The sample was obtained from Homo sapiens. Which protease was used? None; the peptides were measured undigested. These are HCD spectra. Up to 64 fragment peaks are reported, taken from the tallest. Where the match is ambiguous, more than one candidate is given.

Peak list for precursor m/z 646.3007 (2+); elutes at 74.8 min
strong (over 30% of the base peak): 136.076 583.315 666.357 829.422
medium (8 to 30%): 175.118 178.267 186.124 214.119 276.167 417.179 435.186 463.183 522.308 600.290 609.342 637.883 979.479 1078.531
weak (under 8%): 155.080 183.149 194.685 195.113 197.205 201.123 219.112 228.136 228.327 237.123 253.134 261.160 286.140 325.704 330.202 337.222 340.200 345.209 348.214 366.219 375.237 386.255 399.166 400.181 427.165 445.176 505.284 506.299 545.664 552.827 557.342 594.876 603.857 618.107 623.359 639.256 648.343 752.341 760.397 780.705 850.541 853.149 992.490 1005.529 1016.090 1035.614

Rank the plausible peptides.
1) [Gln->pyro-Glu]-QSTYYGSFVTR (prob. 0.99)

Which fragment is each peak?
136.08 imm Y, 666.36 y6, 829.42 y7, 435.19 a4, 522.31 y4, 276.17 y2, 609.34 y5, 175.12 y1, 463.18 b4, 648.34 y6-H2O, 375.24 y3, 992.49 y8, 445.18 b4-H2O, 201.12 VT internal, 505.28 y4-NH3

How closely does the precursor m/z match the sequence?
Calc. m/z 646.3013, error -0.9 ppm.

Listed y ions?
y1, y2, y3, y4, y5, y6, y7 and y8.